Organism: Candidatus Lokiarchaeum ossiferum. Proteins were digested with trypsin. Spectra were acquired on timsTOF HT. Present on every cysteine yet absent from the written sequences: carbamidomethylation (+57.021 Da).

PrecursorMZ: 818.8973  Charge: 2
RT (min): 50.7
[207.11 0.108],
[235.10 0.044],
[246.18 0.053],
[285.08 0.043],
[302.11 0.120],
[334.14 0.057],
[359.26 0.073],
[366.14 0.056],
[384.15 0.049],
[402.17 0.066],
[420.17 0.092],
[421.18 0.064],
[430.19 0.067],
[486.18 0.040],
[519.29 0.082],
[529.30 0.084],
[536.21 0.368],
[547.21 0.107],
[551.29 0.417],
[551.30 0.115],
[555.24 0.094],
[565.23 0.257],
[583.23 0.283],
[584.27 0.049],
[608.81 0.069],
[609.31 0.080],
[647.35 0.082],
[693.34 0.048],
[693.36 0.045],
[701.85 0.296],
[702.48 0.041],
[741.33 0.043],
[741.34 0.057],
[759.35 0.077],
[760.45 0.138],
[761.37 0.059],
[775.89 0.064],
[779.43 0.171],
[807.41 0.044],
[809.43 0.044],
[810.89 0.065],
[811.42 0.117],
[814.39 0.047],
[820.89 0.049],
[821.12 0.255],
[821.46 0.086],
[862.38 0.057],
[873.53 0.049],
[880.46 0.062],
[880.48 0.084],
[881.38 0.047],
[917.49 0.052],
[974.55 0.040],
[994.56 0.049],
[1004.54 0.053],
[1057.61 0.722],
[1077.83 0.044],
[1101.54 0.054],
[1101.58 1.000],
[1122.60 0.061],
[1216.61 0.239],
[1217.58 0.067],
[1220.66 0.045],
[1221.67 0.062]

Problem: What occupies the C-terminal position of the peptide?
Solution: Lysine, K.

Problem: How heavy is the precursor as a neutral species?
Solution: First m/z − 1.00728, then × 2: 1635.780 Da.

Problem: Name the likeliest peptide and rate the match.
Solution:
1. SFWDPSDENSIIVK [99%]

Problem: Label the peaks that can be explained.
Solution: {"207.11": "a2", "246.18": "y2", "359.26": "y3", "421.18": "b3", "536.21": "b4", "551.29": "y10^2+", "608.81": "y11^2+", "609.31": "y11^2+ isotope", "693.34": "y12-17^2+", "701.85": "y12^2+", "917.49": "y8", "1004.54": "y9", "1101.58": "y10", "1216.61": "y11"}

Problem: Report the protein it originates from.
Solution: Uncharacterized protein (NEF87_004042, A0ABY6HY19), residues 142 to 155.

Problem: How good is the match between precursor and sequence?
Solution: The calculated m/z comes out at 818.8963, for an error of +1.2 ppm.